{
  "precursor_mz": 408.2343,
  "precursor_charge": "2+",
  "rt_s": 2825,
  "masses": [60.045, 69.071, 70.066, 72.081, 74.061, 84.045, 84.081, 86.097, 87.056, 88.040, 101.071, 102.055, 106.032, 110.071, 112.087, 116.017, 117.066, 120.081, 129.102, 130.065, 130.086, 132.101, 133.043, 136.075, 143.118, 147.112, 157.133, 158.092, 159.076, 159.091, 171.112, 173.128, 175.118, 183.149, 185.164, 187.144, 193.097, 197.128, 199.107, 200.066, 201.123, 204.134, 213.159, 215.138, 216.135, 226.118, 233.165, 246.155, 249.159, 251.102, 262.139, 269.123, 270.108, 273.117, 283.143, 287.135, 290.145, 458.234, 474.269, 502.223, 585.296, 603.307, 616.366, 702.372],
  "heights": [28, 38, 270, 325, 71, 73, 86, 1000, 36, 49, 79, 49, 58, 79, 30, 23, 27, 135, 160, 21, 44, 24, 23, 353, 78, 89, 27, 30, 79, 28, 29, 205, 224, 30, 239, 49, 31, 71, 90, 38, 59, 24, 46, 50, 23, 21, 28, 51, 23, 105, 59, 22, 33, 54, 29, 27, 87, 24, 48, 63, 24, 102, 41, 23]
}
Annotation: 175.118 y1, 290.145 y2, 474.269 y4, 603.307 y5, 702.372 y6, 213.159 b2, 158.092 y1-NH3, 273.117 y2-NH3, 585.296 y5-H2O, 185.164 a2, 72.081 imm(V), 84.045 imm(E-H2O), 86.097 imm(L/I), 88.040 imm(D), 102.055 imm(E), 112.087 imm(R-NH3)
Putative peptide: IVEALDR
Match confidence: very high
Lower-ranked matches: none
Theoretical neutral mass: 814.4549 Da
Share of listed intensity explained: 44%
Backbone bonds with an ion: 5 of 6
Observed mass: 814.454 Da

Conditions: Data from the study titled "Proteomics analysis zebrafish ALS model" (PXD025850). The sample comes from Danio rerio. Conditions of this sample: material: whole larvae; time: 6 days post fertilization. The proteins underwent trypsin digestion. The mass spectrometer used for acquisition was Q Exactive.